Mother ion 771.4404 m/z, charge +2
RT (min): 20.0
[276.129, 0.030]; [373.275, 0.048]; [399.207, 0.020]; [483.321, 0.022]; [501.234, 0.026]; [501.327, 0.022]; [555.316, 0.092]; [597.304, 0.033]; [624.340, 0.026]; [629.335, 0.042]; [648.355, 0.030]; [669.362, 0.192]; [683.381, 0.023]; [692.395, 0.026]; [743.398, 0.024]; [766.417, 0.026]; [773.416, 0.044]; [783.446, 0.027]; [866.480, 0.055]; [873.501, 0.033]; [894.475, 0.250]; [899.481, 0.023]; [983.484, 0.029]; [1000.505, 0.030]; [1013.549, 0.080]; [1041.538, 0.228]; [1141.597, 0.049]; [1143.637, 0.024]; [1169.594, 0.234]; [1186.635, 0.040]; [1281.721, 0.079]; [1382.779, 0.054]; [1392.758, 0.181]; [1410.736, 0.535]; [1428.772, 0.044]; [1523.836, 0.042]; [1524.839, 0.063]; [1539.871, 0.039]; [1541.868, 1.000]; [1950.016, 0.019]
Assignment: (+42.01)-AALTRNPQFQKLL [0.99]
PTMs: acetylation on the N-terminus
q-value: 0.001
Observed mass: 1540.866 Da
Order not fixed by the main ion series: A1-T4, K11-L13
Annotation: 373.275: y3 | 501.327: y4 | 873.501: y7 | 1143.637: y9 | 555.316: b5 | 669.362: b6 | 766.417: b7 | 894.475: b8 | 1041.538: b9 | 1169.594: b10 | 483.321: y4-H2O | 1392.758: b12-H2O | 866.480: a8 | 1013.549: a9 | 1141.597: a10 | 1541.868: precursor | 629.335: PQFQK internal

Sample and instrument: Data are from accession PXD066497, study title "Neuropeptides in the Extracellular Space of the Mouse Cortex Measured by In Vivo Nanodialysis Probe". organism=Mus musculus. Neuropeptides in the extracellular space of mouse primary somatosensory cortex were sampled in vivo with a membrane-free silicon nanodialysis probe and analysed by LC-MS (DDA-PASEF discovery, PRM-PASEF targeted). Somatosensory cortex tissue extracts were analysed by DDA to build a spectral library and to compare peptides with local mRNA expression. The peptides were analyzed without enzymatic digestion. Instrument used: timsTOF Pro.